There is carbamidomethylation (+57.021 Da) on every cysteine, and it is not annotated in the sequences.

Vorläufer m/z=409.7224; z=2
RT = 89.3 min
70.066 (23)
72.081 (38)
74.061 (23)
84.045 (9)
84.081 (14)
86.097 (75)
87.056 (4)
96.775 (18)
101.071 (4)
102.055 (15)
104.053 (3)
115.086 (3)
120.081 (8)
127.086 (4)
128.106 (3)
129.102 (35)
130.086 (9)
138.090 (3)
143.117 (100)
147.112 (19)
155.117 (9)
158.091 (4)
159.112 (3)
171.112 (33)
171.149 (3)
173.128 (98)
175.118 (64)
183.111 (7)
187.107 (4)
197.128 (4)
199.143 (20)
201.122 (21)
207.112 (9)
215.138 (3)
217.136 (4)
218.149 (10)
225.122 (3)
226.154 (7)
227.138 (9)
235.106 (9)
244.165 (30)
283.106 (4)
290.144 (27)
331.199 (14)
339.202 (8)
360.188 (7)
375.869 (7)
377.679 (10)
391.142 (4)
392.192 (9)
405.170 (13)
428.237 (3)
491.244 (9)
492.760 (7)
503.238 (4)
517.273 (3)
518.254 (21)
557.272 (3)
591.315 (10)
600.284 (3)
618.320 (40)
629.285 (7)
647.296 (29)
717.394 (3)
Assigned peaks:
| m/z | ion |
|---|---|
| 70.07 | immonium P |
| 72.08 | immonium V |
| 74.06 | a(1) |
| 84.08 | immonium K-17 |
| 129.10 | y(1)-18 |
| 130.09 | y(1)-17 |
| 147.11 | y(1) |
| 173.13 | a(2) |
| 183.11 | b(2)-18 |
| 201.12 | b(2) |
| 226.15 | y(2)-18 |
| 227.14 | y(2)-17 |
| 244.17 | y(2) |
| 331.20 | y(3) |
| 517.27 | y(4) |
| 557.27 | b(5)-18 |
| 618.32 | y(5) |
| 717.39 | y(6) |
Putative IDs:
  TVTWSPK, secure
Mods: none; Molecular formula: C38H59N9O11; Theoretical neutral mass: 817.4334 Da; Precursor mass error: -3.9 ppm; Intensity explained: 39%; Measured neutral mass: 817.430 Da

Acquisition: Sample conditions: organism: Synechococcus; treatment: cyanophage infection. enzyme=trypsin. The measurements used Q Exactive as the mass spectrometer and HCD for fragmentation.